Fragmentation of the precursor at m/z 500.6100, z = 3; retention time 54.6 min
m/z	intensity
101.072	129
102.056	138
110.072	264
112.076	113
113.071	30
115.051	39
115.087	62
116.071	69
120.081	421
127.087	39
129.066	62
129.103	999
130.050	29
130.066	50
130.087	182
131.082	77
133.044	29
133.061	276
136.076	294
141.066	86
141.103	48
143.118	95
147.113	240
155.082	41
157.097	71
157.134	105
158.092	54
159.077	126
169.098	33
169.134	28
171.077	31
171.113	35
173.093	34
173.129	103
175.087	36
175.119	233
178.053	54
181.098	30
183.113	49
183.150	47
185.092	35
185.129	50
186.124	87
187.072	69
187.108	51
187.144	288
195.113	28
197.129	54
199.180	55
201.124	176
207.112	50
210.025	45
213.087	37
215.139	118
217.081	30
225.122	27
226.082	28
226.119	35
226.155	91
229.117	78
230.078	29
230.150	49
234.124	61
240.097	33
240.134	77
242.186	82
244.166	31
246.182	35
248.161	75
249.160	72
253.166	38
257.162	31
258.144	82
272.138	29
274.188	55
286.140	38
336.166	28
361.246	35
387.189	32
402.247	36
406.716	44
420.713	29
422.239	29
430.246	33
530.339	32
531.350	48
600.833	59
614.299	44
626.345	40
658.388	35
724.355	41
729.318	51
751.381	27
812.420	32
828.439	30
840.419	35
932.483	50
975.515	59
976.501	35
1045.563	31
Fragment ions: 147.11 y1, 248.16 y2, 361.25 y3, 531.35 y5, 828.44 y7, 975.52 y8, 600.83 y10++, 187.07 b2, 129.10 y1-H2O, 130.09 y1-NH3, 230.15 y2-H2O, 116.07 y2-NH3++, 159.08 a2, 110.07 imm(H), 120.08 imm(F), 133.04 imm(C(cam))
Proposed peptide: ADIPKFC[Carbamidomethyl]HGILTK
Confidence in the match: 90%
PTMs: carbamidomethylation on C7
Calculated monoisotopic mass: 1498.7966 Da
Error: +7.7 ppm
Species: Homo sapiens
Stretches of unproven order: A1-D2, P4-K5, C7-H8, G9-I10

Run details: This sample is of Homo sapiens origin. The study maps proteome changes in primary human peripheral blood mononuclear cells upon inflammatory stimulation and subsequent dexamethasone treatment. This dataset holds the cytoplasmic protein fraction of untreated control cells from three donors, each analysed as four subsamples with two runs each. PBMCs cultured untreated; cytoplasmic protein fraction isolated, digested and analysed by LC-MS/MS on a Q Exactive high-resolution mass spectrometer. Protein digestion was performed with trypsin. The technique used to fragment the peptides was HCD.